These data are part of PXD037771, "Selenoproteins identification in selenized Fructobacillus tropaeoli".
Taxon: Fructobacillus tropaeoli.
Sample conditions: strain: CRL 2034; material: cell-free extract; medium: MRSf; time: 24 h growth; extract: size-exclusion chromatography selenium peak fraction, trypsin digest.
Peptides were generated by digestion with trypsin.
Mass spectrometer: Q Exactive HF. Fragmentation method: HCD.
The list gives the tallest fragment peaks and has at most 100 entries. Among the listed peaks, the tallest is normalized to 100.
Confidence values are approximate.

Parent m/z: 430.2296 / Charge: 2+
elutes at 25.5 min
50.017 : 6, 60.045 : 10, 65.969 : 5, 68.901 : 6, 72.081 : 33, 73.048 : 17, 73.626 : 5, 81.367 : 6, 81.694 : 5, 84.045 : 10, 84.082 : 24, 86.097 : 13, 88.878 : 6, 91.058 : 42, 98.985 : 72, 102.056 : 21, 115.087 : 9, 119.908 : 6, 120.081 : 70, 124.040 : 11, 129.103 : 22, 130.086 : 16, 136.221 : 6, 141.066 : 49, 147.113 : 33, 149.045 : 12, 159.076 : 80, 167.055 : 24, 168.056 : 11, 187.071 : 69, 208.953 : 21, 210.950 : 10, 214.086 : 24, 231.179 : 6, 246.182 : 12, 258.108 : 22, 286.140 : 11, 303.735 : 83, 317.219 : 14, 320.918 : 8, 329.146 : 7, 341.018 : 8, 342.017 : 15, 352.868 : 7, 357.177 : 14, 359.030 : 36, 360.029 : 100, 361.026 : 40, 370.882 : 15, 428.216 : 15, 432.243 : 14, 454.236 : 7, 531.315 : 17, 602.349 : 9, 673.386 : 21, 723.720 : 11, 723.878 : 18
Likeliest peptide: GEAAVDAVK (confidence 99%)
Intensity explained: 37%
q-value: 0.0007
Protein: Exopolysaccharide export protein/domain GumC/Wzc1 (GumC) (R53137_KAKDMLNK_00104, A0ABN9YNG7)
Species: Fructobacillus tropaeoli
Termini: one end was not made by the enzyme
Order not fixed by the main ion series: G1-E2
Fragment assignments:
| m/z | ion |
|---|---|
| 147.113 | y1 |
| 246.182 | y2 |
| 317.219 | y3 |
| 432.243 | y4 |
| 531.315 | y5 |
| 602.349 | y6 |
| 673.386 | y7 |
| 187.071 | b2 |
| 258.108 | b3 |
| 329.146 | b4 |
| 428.216 | b5 |
| 129.103 | y1-H2O |
| 130.086 | y1-NH3 |
| 159.076 | a2 |
| 286.140 | int. AVD |
| 357.177 | int. AAVD |
| 72.081 | imm V |
| 84.045 | imm E-H2O |
| 84.082 | imm K-NH3 |
| 102.056 | imm E |